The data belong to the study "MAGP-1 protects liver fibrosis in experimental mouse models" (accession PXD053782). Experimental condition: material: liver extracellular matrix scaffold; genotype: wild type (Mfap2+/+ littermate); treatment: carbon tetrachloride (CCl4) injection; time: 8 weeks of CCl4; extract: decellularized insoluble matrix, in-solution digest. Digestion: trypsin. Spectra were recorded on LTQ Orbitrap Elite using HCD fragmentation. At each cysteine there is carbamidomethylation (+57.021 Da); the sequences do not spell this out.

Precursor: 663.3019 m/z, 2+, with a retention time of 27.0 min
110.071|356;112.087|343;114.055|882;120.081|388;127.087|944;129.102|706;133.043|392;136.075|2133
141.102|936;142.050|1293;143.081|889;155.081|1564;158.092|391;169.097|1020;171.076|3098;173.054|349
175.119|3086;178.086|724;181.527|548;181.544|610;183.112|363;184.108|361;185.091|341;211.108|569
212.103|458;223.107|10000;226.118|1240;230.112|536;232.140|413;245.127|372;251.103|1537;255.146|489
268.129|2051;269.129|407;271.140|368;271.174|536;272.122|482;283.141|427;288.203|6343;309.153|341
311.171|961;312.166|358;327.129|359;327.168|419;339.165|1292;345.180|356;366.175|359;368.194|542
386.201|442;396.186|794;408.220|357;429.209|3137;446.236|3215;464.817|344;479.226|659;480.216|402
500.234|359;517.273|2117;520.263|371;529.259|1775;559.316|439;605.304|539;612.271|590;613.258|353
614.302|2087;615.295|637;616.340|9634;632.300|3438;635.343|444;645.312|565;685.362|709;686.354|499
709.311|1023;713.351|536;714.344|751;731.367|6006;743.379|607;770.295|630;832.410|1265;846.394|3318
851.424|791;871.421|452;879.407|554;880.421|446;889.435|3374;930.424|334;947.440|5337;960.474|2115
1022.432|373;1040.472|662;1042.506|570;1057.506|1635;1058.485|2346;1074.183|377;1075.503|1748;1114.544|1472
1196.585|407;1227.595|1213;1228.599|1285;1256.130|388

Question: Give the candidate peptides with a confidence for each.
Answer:
1. SYQTDVDNDLR	confident, 99%

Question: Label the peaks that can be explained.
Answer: {"R-17 immonium": 112.09, "Y immonium": 136.08, "y(1)-17": 158.09, "y(1)": 175.12, "internal-QT-18": 212.10, "a(2)": 223.11, "internal-QT": 230.11, "b(2)": 251.10, "y(2)-17": 271.17, "y(2)": 288.20, "y(3)-17": 386.20, "y(4)": 517.27, "y(5)": 632.30, "y(6)-18": 713.35, "y(6)-17": 714.34, "y(6)": 731.37, "y(7)": 846.39, "y(8)-17": 930.42, "y(8)": 947.44, "y(9)": 1075.50}

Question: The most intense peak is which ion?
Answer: The peak at m/z 223.107 is the ion a(2), which here means the first 2 residues (SY), charge 1+, minus CO.

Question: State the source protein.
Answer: Fibrinogen gamma chain (Fgg, Q8VCM7), residues 56 to 66.